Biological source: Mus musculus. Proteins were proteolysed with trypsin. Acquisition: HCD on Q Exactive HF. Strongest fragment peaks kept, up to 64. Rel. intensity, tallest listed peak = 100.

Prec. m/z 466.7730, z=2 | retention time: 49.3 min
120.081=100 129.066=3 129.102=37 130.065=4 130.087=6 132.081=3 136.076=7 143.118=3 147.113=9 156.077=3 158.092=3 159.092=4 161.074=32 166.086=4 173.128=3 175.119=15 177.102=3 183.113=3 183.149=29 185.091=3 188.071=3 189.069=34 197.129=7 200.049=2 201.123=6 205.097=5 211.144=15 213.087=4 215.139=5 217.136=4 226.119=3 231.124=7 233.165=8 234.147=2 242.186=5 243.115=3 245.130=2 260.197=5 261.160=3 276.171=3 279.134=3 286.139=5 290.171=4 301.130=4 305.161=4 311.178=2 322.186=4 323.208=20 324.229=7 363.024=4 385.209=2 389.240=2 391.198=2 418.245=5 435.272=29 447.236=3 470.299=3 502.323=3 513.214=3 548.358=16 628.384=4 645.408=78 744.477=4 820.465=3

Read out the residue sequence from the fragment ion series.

The 2+ precursor ion, m/z 466.7730, has neutral mass 931.531 Da.

Beginning at water plus a proton (19.018), read the y ions from the C-terminus:
y1 175.119: +156.101 = R
y2 322.186: +147.067 = F
y3 435.272: +113.086 = L/I
y4 548.358: +113.086 = L/I
y5 645.408: +97.050 = P
y6 744.477: +99.069 = V
Gap from the last y ion to MH+: 188.06 = perhaps G + M, or S + T (order unknown)

Putting the steps together: <188.06>VPLLFR. This is not a full sequence. Leu and Ile weigh the same, so both are written L.

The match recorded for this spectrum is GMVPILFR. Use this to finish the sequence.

188.06: GM, 188.062 by calculation
Calculated mass 931.531 Da; observed 931.531 Da.

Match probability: 0.99
Peak identities:
120.081: immonium F
645.408: y5
189.069: b2
161.074: a2
435.272: y3
183.149: PI-CO internal
323.208: y5^2
548.358: y4
211.144: PI internal
175.119: y1
233.165: LF-CO internal
197.129: VP internal
324.229: PIL internal
418.245: y3-NH3
744.477: y6
322.186: y2
628.384: y5-NH3
305.161: y2-NH3
261.160: LF internal
158.092: y1-NH3